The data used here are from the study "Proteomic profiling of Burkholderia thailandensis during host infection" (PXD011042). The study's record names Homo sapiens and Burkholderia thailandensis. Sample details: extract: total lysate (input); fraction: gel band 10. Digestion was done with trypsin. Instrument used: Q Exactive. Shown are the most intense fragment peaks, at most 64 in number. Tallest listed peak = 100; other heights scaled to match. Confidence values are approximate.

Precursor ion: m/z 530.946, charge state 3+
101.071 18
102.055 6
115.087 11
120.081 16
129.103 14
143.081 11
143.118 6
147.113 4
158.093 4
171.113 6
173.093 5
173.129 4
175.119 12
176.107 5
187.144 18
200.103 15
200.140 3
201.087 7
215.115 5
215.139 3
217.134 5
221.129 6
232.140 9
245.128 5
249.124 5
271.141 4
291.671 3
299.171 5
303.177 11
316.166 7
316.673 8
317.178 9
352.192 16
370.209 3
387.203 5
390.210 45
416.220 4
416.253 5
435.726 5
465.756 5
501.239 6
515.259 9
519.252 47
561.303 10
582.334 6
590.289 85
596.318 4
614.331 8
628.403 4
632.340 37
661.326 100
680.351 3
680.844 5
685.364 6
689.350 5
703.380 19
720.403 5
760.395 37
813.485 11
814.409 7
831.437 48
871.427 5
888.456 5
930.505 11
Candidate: KSTPFAAQVAAESAGR, 0.99
Modified residues: none
Calculated mass: 1589.8162 Da
Intensity explained: 87%
Bond coverage: 12 of 15
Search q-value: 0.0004
Protein match: Small ribosomal subunit protein uS11 (rpsK, Q2SU51)
Species: Burkholderia thailandensis
Measured neutral mass: 1589.816 Da
Fragment ions: 101.07 [imm Q] | 102.06 [imm E] | 115.09 [int. AA-CO] | 120.08 [imm F] | 143.08 [int. AA] | 143.12 [int. VA-CO] | 158.09 [y1-NH3] | 171.11 [int. VA] | 173.09 [int. AE-CO] | 175.12 [y1] | 200.10 [int. AQ] | 201.09 [int. AE] | 215.12 [y2-NH3] | 217.13 [int. PF-CO] | 232.14 [y2] | 245.13 [int. PF] | 271.14 [int. AAQ] | 299.17 [b3-H2O] | 303.18 [y3] | 316.17 [int. PFA] | 316.67 [b6++] | 317.18 [b3] | 352.19 [b7++] | 370.21 [int. AAQV] | 387.20 [int. PFAA] | 390.21 [y4] | 416.22 [b8++] | 435.73 [y9-H2O++] | 465.76 [b9++] | 501.24 [y5-H2O] | 515.26 [int. PFAAQ] | 519.25 [y5] | 561.30 [b5] | 590.29 [y6] | 614.33 [b6-H2O] | 632.34 [b6] | 661.33 [y7] | 680.35 [b14++] | 685.36 [b7-H2O] | 703.38 [b7] | 760.40 [y8] | 814.41 [b8-NH3] | 831.44 [b8] | 871.43 [y9-NH3] | 888.46 [y9] | 930.51 [b9]